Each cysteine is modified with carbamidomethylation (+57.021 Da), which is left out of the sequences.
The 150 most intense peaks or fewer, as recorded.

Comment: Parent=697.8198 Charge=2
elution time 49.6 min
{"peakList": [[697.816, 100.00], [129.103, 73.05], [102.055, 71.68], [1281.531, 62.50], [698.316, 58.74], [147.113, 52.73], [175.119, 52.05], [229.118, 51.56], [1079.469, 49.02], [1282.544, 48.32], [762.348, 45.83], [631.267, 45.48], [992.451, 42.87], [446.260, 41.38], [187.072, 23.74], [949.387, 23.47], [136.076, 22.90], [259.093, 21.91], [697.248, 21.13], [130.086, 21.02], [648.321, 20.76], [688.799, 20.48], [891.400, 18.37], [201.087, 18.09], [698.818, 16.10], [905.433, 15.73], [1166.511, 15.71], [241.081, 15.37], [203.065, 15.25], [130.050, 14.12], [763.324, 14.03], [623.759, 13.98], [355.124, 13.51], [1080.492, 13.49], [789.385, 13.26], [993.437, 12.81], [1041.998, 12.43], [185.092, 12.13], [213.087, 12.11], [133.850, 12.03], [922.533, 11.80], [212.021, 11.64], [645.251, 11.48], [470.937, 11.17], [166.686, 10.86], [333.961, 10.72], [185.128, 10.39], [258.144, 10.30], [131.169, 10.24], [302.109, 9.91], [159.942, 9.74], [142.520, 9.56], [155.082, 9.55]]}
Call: IN[+0.9840]SSTENSDEGLK (high)
PTMs: deamidation on N2
Theoretical neutral mass: 1393.6209 Da
Error: +3.0 ppm
Bond coverage: 9 of 12
Protein match: DNA excision repair protein ERCC-5 (ERCC5, P28715)
Position in protein: 421-433
Precursor neutral mass: 1393.625 Da
Labelled peaks: {"102.06": "E immonium", "129.10": "y1-H2O", "130.09": "y1-NH3", "147.11": "y1", "187.07": "int(EG)", "203.07": "int(N[+0.9840]S)", "229.12": "b2", "446.26": "y4", "648.32": "y6", "688.80": "p-H2O 2+", "697.82": "p 2+", "698.32": "p 2+ 13C", "698.82": "p 2+ 13C2", "762.35": "y7", "891.40": "y8", "949.39": "b9", "992.45": "y9", "1079.47": "y10", "1166.51": "y11", "1281.53": "y12", "1282.54": "y12 13C"}

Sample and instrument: The analysed material came from Homo sapiens. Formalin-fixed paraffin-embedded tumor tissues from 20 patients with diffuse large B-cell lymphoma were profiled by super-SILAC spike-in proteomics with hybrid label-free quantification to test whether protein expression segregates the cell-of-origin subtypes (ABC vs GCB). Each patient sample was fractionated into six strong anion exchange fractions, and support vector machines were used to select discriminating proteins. Sample conditions: material: formalin-fixed paraffin-embedded tumor tissue; clinical group: diffuse large B-cell lymphoma; mixed: patient tumor and super-SILAC cell line standard; extract: tryptic peptides, strong anion exchange fractionation. Digest: trypsin. Fragmentation = HCD.